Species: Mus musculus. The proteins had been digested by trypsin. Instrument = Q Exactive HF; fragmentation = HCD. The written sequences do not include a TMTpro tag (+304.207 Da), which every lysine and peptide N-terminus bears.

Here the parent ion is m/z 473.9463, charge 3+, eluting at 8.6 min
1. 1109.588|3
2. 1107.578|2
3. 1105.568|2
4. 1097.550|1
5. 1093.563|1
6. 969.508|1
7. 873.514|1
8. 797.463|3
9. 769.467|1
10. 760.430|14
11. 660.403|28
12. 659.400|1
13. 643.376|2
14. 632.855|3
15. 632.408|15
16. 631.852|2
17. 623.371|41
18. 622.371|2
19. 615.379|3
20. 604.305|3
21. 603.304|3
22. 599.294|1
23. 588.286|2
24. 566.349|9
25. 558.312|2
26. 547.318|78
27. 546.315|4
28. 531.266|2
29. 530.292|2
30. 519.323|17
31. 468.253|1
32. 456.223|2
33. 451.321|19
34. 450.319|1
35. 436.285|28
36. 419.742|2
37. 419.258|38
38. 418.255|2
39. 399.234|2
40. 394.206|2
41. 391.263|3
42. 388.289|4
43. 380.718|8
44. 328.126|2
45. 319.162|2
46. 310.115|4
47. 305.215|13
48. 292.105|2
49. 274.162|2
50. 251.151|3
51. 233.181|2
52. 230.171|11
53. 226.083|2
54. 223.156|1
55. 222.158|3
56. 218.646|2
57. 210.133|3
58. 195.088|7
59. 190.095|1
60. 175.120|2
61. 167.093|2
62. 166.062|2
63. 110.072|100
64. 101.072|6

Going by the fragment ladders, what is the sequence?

Since the precursor at m/z 473.9463 has charge 3+, its neutral mass is 1418.817 Da.

y-ion series, C-terminus onward, starting at 19.018 (water plus a proton):
y1 451.321: +432.303 = K(+304.21)
y2 566.349: +115.028 = D
y3 623.371: +57.022 = G
y4 760.430: +137.059 = H
y5 873.514: +113.084 = L/I
MH+ exceeds the last y ion by 546.31, corresponding to maybe N + Q, after taking off the terminal +304.21; order not shown

We read the b series from the N-terminus, starting from a proton (1.007):
b1 419.258: +418.251 = N with the terminal +304.21
b2 547.318: +128.060 = Q
b3 660.403: +113.085 = L/I
b4 797.463: +137.060 = H
b6 969.508: +172.045 = maybe D + G; order not shown
From the last b ion up to MH+ less water: 432.31 = K(+304.21)

The peptide NQLHGDK is the match, with a theoretical mass of 1418.813 Da. The steps do not tell L from I, so the letters chosen there are not shown by the ladders.

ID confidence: near certain, 99%
Peak identities:
101.072  imm Q
110.072  imm H
167.093  internal HG-CO
195.088  internal HG
223.156  internal LH-CO
251.151  internal LH
305.215  whole tag
310.115  internal HGD
380.718  y_4²⁺
391.263  a_1
399.234  b_4²⁺
419.258  b_1
451.321  y_1
519.323  a_2
530.292  b_2-NH3
547.318  b_2
566.349  y_2
623.371  y_3
632.408  a_3
643.376  b_3-NH3
660.403  b_3
760.430  y_4
769.467  a_4
797.463  b_4
873.514  y_5
969.508  b_6